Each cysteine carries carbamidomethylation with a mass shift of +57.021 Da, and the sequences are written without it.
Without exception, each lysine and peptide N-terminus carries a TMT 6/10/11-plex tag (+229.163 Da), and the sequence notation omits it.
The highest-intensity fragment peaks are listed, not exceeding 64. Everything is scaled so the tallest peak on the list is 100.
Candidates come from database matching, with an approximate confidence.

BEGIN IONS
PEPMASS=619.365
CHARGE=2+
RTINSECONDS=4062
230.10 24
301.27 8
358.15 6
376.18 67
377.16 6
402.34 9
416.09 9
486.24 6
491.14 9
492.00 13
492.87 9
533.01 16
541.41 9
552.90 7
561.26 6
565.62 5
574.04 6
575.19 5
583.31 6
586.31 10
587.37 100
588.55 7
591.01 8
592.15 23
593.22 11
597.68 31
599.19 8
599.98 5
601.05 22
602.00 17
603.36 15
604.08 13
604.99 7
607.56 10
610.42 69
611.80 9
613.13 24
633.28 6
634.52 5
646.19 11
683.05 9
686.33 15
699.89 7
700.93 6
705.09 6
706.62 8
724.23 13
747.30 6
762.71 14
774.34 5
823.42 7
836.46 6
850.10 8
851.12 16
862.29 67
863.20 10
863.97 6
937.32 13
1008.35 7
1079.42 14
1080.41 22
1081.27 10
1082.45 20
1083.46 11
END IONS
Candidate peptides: {"ATMLTDK": 0.99}
Chemical formula: C48[13C]8H98N10[15N]2O16S
Theoretical neutral mass: 1236.7154 Da
Explained intensity: 33%
Cleavages seen: 5 of 6
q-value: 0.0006
Precursor neutral mass: 1236.715 Da
Ions assigned: 358.15: y1-H2O, 376.18: y1, 377.16: y1 isotope, 491.14: y2, 533.01: b3, 592.15: y3, 593.22: y3 isotope, 610.42: precursor-H2O++, 646.19: b4, 747.30: b5, 862.29: b6, 863.20: b6 isotope, 937.32: y6

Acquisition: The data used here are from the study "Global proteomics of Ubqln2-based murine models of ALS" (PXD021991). The study's record names Homo sapiens and Mus musculus. Sample details: material: hippocampus; tmt channels: Ubqln2 knockout and wild type littermates mixed; method: TMT10-plex SPS-MS3, Orbitrap Fusion; fraction: 11. Peptides were generated by digestion with trypsin. Fragmentation by CID. Fragment tolerance: 0.5 m/z.